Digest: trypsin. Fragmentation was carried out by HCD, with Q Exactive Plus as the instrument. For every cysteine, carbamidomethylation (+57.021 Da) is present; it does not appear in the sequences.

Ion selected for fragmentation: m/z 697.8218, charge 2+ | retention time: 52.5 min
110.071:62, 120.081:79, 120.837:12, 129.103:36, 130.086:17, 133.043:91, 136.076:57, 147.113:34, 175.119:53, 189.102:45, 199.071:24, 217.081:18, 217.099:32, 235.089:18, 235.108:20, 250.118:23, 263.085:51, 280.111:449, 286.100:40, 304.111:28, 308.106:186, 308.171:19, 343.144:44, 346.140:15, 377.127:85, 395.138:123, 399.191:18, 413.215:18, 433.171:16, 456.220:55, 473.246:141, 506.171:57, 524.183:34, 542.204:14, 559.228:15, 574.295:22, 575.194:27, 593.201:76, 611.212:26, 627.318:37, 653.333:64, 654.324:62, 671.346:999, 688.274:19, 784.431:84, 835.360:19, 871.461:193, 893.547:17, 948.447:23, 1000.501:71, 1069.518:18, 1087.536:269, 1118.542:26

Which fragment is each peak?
[(175.119, "y1"), (473.246, "y4"), (574.295, "y5"), (671.346, "y6"), (784.431, "y7"), (871.461, "y8"), (1000.501, "y9"), (1087.536, "y10"), (308.106, "b2"), (395.138, "b3"), (524.183, "b4"), (611.212, "b5"), (456.220, "y4-NH3"), (653.333, "y6-H2O"), (654.324, "y6-NH3"), (1069.518, "y10-H2O"), (377.127, "b3-H2O"), (506.171, "b4-H2O"), (593.201, "b5-H2O"), (133.043, "a1"), (280.111, "a2"), (199.071, "int(SE-H2O)"), (217.081, "int(SE)"), (217.099, "int(FS-H2O)"), (235.108, "int(FS)"), (304.111, "int(SES)"), (120.081, "imm. F")]

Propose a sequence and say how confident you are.
CFSESIPTPSNR, 99%